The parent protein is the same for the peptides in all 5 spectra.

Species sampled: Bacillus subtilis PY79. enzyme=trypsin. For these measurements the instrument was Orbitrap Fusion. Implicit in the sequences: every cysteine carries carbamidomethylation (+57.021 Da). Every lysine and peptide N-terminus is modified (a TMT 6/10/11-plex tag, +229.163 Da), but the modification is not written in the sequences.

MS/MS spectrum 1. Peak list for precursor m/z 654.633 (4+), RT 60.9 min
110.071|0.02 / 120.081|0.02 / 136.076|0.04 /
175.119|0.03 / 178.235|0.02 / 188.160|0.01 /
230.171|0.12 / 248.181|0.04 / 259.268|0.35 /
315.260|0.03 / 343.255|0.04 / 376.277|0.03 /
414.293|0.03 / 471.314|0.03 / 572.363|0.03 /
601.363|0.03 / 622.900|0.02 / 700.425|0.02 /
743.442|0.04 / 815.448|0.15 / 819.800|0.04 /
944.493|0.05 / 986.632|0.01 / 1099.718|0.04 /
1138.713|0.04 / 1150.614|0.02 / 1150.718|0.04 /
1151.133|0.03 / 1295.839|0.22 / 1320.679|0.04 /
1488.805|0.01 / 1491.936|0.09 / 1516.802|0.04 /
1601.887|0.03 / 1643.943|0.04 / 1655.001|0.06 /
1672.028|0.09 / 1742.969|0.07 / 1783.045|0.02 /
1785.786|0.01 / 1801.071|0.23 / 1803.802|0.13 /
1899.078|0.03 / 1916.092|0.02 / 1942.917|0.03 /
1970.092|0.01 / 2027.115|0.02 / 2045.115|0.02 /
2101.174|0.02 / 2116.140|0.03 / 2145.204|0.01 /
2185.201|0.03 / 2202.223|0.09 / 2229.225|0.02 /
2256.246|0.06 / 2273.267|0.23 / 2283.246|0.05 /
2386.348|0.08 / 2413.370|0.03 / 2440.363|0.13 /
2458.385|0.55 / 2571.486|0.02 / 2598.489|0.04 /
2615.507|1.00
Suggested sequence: LAGTQDEYGRPVLLLNNKR
Probability: 0.99
Runners-up: n/a
Ion assignments:
| m/z | ion |
|---|---|
| 175.12 | y1 |
| 986.63 | y6 |
| 1099.72 | y7 |
| 1295.84 | y9 |
| 1672.03 | y12 |
| 1801.07 | y13 |
| 1916.09 | y14 |
| 2145.20 | y16 |
| 2202.22 | y17 |
| 2273.27 | y18 |
| 343.26 | b1 |
| 414.29 | b2 |
| 471.31 | b3 |
| 572.36 | b4 |
| 700.43 | b5 |
| 815.45 | b6 |
| 944.49 | b7 |
| 1320.68 | b10 |
| 1516.80 | b12 |
| 1742.97 | b14 |
| 1970.09 | b16 |
| 743.44 | y4-NH3 |
| 1491.94 | y11-NH3 |
| 1655.00 | y12-NH3 |
| 1783.05 | y13-H2O |
| 1899.08 | y14-NH3 |
| 2027.12 | y15-NH3 |
| 2185.20 | y17-NH3 |
| 2256.25 | y18-NH3 |
| 315.26 | a1 |
| 1488.81 | a12 |
| 2615.51 | parent |
| 136.08 | immonium Y |
| 230.17 | whole tag |

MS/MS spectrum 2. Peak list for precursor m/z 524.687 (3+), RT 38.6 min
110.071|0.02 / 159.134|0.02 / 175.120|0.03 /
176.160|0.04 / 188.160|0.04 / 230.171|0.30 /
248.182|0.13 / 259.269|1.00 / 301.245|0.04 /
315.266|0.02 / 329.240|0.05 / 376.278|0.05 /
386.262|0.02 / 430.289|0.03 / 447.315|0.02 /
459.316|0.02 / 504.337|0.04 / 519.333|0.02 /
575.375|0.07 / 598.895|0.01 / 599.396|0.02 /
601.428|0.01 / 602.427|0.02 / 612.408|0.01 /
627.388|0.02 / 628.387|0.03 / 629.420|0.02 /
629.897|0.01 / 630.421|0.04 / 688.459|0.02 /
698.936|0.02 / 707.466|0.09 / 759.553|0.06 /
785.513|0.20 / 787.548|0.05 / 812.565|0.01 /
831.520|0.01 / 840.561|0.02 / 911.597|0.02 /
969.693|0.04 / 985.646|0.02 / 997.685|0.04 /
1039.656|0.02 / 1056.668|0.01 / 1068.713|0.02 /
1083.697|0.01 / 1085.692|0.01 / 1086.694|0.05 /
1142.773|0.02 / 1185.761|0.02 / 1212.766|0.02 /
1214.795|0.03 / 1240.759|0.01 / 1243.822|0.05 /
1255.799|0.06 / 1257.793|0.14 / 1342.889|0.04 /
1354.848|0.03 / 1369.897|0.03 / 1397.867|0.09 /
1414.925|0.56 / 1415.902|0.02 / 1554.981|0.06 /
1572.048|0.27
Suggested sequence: VTKPLAQK
Probability: 0.99
Runners-up: n/a
Ion assignments:
| m/z | ion |
|---|---|
| 376.28 | y1 |
| 504.34 | y2 |
| 575.38 | y3 |
| 688.46 | y4 |
| 785.51 | y5 |
| 1142.77 | y6 |
| 1243.82 | y7 |
| 329.24 | b1 |
| 430.29 | b2 |
| 787.55 | b3 |
| 997.69 | b5 |
| 598.90 | b7²⁺ |
| 301.25 | a1 |
| 759.55 | a3 |
| 969.69 | a5 |
| 1572.05 | parent |
| 230.17 | whole tag |
| 599.40 | b7²⁺ isotope |

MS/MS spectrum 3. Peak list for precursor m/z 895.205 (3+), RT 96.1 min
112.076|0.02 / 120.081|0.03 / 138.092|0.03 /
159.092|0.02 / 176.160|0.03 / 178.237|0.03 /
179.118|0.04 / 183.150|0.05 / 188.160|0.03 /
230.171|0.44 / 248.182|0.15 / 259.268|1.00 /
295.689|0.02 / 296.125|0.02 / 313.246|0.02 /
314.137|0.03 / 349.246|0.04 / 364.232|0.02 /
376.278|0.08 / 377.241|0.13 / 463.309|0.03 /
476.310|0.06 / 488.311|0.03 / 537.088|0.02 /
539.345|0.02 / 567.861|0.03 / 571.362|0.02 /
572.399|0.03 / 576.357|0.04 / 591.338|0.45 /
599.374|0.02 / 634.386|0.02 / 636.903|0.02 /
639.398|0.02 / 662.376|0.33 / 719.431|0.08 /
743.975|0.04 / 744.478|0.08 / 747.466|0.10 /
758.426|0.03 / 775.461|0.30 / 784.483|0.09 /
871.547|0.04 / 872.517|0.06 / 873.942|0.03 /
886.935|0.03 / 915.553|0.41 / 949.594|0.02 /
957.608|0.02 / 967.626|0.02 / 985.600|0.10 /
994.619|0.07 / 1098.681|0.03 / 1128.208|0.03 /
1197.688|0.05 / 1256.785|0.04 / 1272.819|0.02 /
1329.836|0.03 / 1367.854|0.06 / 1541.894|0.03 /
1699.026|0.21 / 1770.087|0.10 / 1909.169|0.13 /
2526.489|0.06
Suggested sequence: FVDALPIPDTLKPVQQSK
Probability: 0.99
Runners-up: n/a
Ion assignments:
| m/z | ion |
|---|---|
| 376.28 | y1 |
| 463.31 | y2 |
| 719.43 | y4 |
| 915.55 | y6 |
| 1272.82 | y7 |
| 636.90 | y7²⁺ |
| 743.98 | y9²⁺ |
| 1699.03 | y11 |
| 1909.17 | y13 |
| 377.24 | b1 |
| 476.31 | b2 |
| 591.34 | b3 |
| 662.38 | b4 |
| 775.46 | b5 |
| 872.52 | b6 |
| 985.60 | b7 |
| 1197.69 | b9 |
| 349.25 | a1 |
| 747.47 | a5 |
| 957.61 | a7 |
| 296.13 | int(PDT-H2O) |
| 314.14 | int(PDT) |
| 572.40 | int(TLK) |
| 784.48 | int(PDTLK) |
| 120.08 | immonium F |
| 230.17 | whole tag |

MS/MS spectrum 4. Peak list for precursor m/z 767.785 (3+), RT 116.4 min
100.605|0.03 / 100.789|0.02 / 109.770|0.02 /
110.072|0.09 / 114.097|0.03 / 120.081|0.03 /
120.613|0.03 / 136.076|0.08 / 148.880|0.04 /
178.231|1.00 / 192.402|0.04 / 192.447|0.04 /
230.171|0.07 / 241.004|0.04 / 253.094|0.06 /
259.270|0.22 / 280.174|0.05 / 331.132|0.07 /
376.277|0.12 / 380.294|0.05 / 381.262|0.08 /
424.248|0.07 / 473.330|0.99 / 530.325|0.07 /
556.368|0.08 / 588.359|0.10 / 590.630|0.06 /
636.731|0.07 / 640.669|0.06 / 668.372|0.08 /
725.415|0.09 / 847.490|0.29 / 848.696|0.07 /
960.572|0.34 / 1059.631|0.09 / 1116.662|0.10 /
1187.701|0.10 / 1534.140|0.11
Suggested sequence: LNVYAGLVGAYIIHDPK
Probability: 0.99
Runners-up: n/a
Ion assignments:
| m/z | ion |
|---|---|
| 376.28 | y1 |
| 473.33 | y2 |
| 588.36 | y3 |
| 725.42 | y4 |
| 556.37 | b3 |
| 847.49 | b6 |
| 960.57 | b7 |
| 1059.63 | b8 |
| 1116.66 | b9 |
| 1187.70 | b10 |
| 253.09 | int(HD) |
| 110.07 | immonium H |
| 136.08 | immonium Y |
| 230.17 | whole tag |

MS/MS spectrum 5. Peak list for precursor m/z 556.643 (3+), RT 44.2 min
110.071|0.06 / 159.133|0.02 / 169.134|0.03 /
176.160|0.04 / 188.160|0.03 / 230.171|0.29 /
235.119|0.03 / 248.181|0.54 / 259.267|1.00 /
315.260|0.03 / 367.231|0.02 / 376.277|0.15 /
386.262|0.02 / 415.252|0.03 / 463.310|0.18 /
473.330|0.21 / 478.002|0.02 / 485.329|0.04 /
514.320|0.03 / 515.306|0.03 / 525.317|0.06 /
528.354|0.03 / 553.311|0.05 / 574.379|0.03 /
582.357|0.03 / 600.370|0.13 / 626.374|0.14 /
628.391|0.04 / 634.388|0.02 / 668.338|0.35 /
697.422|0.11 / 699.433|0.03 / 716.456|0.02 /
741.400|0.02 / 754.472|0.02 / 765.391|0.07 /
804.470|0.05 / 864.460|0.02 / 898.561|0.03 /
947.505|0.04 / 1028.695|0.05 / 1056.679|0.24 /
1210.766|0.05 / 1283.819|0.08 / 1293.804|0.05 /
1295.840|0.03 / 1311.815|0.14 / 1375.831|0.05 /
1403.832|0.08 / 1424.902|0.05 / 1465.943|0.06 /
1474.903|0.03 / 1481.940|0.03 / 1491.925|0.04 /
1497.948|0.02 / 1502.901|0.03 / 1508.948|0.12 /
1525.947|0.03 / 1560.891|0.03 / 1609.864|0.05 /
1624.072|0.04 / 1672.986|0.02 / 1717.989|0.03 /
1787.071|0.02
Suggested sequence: WHDPVTETPK
Probability: 0.99
Runners-up: n/a
Ion assignments:
| m/z | ion |
|---|---|
| 376.28 | y1 |
| 473.33 | y2 |
| 574.38 | y3 |
| 804.47 | y5 |
| 553.31 | b2 |
| 668.34 | b3 |
| 765.39 | b4 |
| 864.46 | b5 |
| 947.51 | b6-H2O |
| 525.32 | a2 |
| 110.07 | immonium H |
| 230.17 | whole tag |

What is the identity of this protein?
Laccase (cotA, P07788).

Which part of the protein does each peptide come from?
FVDALPIPDTLKPVQQSK (6-23), LNVYAGLVGAYIIHDPK (162-178), VTKPLAQK (339-346), LAGTQDEYGRPVLLLNNKR (374-392), WHDPVTETPK (393-402).

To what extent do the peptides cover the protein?
The protein has 513 residues and they cover 72 of them (14%).